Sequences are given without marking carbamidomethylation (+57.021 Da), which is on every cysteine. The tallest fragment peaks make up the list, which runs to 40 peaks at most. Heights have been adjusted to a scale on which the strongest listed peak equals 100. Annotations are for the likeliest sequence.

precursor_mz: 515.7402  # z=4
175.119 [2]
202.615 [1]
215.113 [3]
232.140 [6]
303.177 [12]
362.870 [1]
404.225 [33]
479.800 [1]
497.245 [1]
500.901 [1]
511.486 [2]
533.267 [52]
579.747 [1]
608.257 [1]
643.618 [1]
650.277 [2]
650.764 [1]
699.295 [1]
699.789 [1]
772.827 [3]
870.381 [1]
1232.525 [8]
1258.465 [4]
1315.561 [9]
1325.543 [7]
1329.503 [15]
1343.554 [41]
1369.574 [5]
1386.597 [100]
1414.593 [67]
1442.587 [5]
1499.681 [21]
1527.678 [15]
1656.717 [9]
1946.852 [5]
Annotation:
- y1 +R, 175.119
- y2 +G, 232.140
- y3 +A, 303.177
- y4 +T, 404.225
- y4 2+, 202.615
- y5 +E, 533.267
- y16, 1946.852
- b10, 1343.554
- b11 +A, 1414.593
- b12 +I, 1527.678
- b13 +E, 1656.717
- y2-NH3, 215.113
- y12-H2O, 1386.597
- y13-H2O, 1499.681
- b10-H2O, 1325.543
- a10, 1315.561
- parent-NH3 4+, 511.486
Proposed peptide: IDQWLEQYTQAIETAGR and a calcium ion in place of two protons (+37.947 Da), position not fixed by the fragments [0.90]
Protein: Lymphocyte-specific protein 1 (LSP1, P33241); Position in protein: 227-243; Organism: Homo sapiens

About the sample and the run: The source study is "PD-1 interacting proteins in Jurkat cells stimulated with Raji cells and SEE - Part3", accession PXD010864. Species of origin: Homo sapiens. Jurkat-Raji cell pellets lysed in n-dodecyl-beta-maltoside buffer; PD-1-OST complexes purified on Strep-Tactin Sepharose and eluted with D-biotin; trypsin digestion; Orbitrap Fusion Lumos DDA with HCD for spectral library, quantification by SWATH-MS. Sample details: strain: Jurkat T cells with Raji B cells; material: cell lysate; extract: Strep-Tactin affinity purification of PD-1 complexes. Digestion enzyme: trypsin. Instrument for these spectra: Orbitrap Fusion Lumos. These are deconvoluted peaks, so an ion of higher charge, the precursor included, can appear at its 1+ m/z.